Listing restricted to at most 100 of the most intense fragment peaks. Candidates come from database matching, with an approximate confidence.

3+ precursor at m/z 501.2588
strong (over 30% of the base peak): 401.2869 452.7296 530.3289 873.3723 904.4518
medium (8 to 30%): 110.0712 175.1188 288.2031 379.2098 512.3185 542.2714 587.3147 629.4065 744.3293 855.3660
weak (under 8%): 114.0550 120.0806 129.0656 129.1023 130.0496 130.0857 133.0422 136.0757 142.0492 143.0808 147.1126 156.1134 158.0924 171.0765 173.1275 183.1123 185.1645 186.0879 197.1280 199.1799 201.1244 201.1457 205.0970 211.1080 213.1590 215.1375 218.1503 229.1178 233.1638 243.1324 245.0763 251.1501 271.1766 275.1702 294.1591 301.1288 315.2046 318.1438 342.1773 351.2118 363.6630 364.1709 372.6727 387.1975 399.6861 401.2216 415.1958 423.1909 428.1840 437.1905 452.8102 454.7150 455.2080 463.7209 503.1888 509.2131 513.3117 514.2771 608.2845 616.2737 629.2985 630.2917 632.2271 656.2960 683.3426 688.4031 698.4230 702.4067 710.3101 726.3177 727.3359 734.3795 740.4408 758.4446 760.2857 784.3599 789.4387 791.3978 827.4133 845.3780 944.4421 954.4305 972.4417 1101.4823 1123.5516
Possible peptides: {"GALHYSDEVEIIR": 0.99}
Chemical formula: C66H104N18O22
Monoisotopic mass: 1500.7573 Da
Error: -1.8 ppm
Cleavages seen: 10 of 12
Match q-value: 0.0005
Organism: Rattus norvegicus
Precursor neutral mass: 1500.755 Da
Peptide ends: one end was not made by the enzyme
Residues whose order the peaks leave open: G1-A2, L3-H4
What each peak is: Imm-H = 110.0712, b2 = 129.0656, Imm-Y = 136.0757, y1-NH3 = 158.0924, y1 = 175.1188, int(EV-CO) = 201.1244, y3++ = 201.1457, int(EV-H2O) = 211.1080, int(EI-CO) = 215.1375, int(EV) = 229.1178, int(EI) = 243.1324, int(DE) = 245.0763, int(LH) = 251.1501, y2-NH3 = 271.1766, y2 = 288.2031, int(HY) = 301.1288, y5++ = 315.2046, a4 = 351.2118, b7-H2O++ = 363.6630, b7++ = 372.6727, b4 = 379.2098, y3 = 401.2869, b8-H2O++ = 428.1840, b8++ = 437.1905, int(HYSD) = 503.1888, y4-H2O = 512.3185, a5 = 514.2771, y4 = 530.3289, b5 = 542.2714, b6 = 629.2985, b7-H2O = 726.3177, b7 = 744.3293, y6 = 758.4446, a8 = 845.3780, b8-H2O = 855.3660, b8 = 873.3723, a9 = 944.4421, b9-H2O = 954.4305, b9 = 972.4417, b10 = 1101.4823, y9 = 1123.5516

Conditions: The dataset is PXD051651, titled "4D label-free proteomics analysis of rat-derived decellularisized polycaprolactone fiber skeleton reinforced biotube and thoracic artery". Taxonomy: Rattus norvegicus. Sample details: material: decellularized polycaprolactone fiber reinforced biotube. Peptides were produced with trypsin as the protease. MS/MS on Orbitrap Fusion, fragmentation by HCD.